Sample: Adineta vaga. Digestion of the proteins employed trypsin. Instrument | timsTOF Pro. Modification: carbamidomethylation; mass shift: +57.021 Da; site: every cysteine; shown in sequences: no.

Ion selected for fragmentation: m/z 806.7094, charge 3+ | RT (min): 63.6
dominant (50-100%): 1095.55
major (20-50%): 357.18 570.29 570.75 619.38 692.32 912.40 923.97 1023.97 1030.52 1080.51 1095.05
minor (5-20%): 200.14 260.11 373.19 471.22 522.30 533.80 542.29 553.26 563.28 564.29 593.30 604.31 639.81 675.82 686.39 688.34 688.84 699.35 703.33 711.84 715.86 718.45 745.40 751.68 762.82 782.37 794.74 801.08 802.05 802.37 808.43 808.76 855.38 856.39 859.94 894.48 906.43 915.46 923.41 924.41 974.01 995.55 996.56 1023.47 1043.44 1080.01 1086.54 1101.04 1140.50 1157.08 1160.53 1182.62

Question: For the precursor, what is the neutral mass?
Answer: The value is 2417.106 Da, the product of (m/z − 1.00728) and 3.

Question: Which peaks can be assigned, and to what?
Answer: {"y8": 912.40, "y20^2 iso1": 1080.51, "y6": 692.32, "y10^2": 570.75, "y20^2": 1080.01, "b12^2": 639.81, "y10": 1140.50, "b8": 894.48, "y5": 563.28, "b2": 260.11, "y19^2": 1023.47, "b3": 373.19, "y14^2": 762.82, "y7": 855.38, "b13^2 iso1": 688.84, "b15^2": 782.37, "y17^2": 923.41, "b6": 686.39, "b13^2": 688.34, "y9": 1043.44}

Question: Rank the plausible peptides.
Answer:
* VCISILHAPGDDPMGYETSAER (near certain)
Apparently also in the isolation window: NLENVQTEHGIDAGGYVPVLYK [z=3] - b3 357.18, b4 471.22, b5 570.29, y5 619.38, y6 718.45, y9 995.55